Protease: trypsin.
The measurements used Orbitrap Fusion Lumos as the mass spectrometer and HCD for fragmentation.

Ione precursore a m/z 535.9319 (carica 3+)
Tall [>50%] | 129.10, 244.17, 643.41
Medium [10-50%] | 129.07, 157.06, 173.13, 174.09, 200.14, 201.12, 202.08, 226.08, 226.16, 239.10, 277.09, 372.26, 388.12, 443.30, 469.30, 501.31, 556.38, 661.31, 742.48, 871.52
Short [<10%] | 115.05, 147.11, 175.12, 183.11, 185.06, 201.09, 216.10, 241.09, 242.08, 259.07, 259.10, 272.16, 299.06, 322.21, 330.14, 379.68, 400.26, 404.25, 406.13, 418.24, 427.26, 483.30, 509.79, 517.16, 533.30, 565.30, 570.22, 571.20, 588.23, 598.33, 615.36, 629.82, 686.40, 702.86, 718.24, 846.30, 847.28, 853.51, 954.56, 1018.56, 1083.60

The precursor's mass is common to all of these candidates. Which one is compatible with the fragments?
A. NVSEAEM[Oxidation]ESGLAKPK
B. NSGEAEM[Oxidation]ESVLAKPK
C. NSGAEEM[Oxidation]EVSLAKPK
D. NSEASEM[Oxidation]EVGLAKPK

Selected: C, NSGAEEM[Oxidation]EVSLAKPK. b and y ions matched: 5 for A, 13 for B, 16 for C and 7 for D.

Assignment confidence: firm, 99%
Marked peaks:
129.07 internal GA
129.10 y1-H2O+
147.11 y1+
173.13 internal SL-CO
174.09 a2+
183.11 internal SL-H2O
185.06 b2-NH3+
200.14 internal AK
201.09 internal AE
201.12 internal SL
202.08 b2+
216.10 internal SGA
226.16 y2-H2O+
241.09 b3-H2O+
242.08 b3-NH3+
244.17 y2+
259.07 internal EM[Oxidation]-H2O
259.10 b3+
272.16 internal SLA
277.09 internal EM[Oxidation]
322.21 y6++
330.14 b4+
372.26 y3+
388.12 internal EEM[Oxidation]-H2O
400.26 internal SLAK
406.13 internal EEM[Oxidation]
427.26 y8-H2O++
443.30 y4+
509.79 y9++
556.38 y5+
565.30 y10-H2O++
570.22 b6-H2O+
571.20 b6-NH3+
588.23 b6+
629.82 y11-H2O++
643.41 y6+
702.86 y13++
718.24 b7-NH3+
742.48 y7+
846.30 b8-H2O+
847.28 b8-NH3+
853.51 y8-H2O+
871.52 y8+
954.56 y9-CH4SO+
1018.56 y9+